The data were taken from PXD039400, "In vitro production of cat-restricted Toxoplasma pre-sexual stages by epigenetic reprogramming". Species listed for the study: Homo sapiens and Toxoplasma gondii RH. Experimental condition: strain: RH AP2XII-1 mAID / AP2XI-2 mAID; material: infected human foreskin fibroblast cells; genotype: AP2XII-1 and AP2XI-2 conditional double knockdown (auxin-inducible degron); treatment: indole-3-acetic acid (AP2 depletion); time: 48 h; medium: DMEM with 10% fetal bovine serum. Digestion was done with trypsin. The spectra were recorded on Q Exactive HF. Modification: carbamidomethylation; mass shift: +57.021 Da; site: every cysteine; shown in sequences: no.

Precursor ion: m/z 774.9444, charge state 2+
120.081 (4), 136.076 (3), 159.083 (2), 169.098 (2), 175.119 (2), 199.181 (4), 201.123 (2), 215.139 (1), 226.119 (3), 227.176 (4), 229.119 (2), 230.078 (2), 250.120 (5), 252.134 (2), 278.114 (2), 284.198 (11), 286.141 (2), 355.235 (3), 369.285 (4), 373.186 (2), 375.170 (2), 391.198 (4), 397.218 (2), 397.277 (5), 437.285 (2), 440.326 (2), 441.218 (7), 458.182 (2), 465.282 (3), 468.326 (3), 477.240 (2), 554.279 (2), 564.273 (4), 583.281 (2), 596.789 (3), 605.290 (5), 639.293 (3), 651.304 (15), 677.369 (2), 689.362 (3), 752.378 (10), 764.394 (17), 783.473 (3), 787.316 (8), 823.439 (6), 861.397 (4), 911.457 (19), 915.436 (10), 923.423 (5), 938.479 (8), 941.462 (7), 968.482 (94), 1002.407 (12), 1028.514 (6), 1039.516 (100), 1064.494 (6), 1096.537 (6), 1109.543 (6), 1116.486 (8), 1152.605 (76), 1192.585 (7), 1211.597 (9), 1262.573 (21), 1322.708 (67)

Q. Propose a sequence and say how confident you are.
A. IIGLLAGFLSSSGASR (99%)

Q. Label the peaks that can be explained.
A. 120.081 is imm F | 175.119 is y1 | 199.181 is a2 | 201.123 is internal LS | 227.176 is b2 | 284.198 is b3 | 355.235 is internal GLLA | 369.285 is a4 | 373.186 is y4-NH3 | 397.277 is b4 | 477.240 is y5 | 564.273 is y6 | 651.304 is y7 | 764.394 is y8 | 911.457 is y9 | 968.482 is y10 | 1039.516 is y11 | 1152.605 is y12 | 1322.708 is y14

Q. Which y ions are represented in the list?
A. y1, y5, y6, y7, y8, y9, y10, y11, y12 and y14.

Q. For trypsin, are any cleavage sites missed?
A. There are none.